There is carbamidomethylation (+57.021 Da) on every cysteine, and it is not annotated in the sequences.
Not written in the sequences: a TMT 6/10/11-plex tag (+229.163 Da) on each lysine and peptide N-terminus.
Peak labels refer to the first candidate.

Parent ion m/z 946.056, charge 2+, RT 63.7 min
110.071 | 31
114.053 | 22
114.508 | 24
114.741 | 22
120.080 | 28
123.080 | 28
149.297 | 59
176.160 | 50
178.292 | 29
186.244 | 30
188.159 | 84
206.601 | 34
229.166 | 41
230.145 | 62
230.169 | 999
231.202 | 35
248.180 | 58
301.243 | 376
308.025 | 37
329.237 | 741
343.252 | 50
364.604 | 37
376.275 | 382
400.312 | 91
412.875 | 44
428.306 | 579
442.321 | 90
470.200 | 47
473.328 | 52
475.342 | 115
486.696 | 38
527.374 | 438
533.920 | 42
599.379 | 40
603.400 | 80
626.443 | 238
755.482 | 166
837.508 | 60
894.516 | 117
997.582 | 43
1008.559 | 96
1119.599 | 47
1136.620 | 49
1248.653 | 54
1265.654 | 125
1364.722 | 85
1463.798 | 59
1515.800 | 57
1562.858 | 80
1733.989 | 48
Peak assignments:
* 120.08 = imm. F
* 230.17 = whole tag
* 301.24 = a1
* 329.24 = b1
* 376.28 = y1
* 400.31 = a2
* 428.31 = b2
* 475.34 = y2
* 527.37 = b3
* 603.40 = y3
* 626.44 = b4
* 755.48 = b5
* 837.51 = y5
* 894.52 = y6
* 997.58 = b7
* 1008.56 = y7
* 1119.60 = y8-NH3
* 1136.62 = y8
* 1248.65 = y9-NH3
* 1265.65 = y9
* 1364.72 = y10
* 1463.80 = y11
* 1562.86 = y12
Assignment: VVVVEQNGSFQVK
Assignment confidence: confident, 99%
Modified residues: only the fixed ones; Intensity explained: 81%; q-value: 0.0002; Measured neutral mass: 1890.097 Da; Stretches of unproven order: S9-F10

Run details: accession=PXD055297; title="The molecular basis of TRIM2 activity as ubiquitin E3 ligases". The study's record names Homo sapiens and Mus musculus. Recorded for this sample: method: TMT isobaric labelling, high pH reversed-phase fractionation, nanoLC-MS/MS DDA; fraction: fraction 3. Proteins were cut into peptides with trypsin. Fragmented using HCD.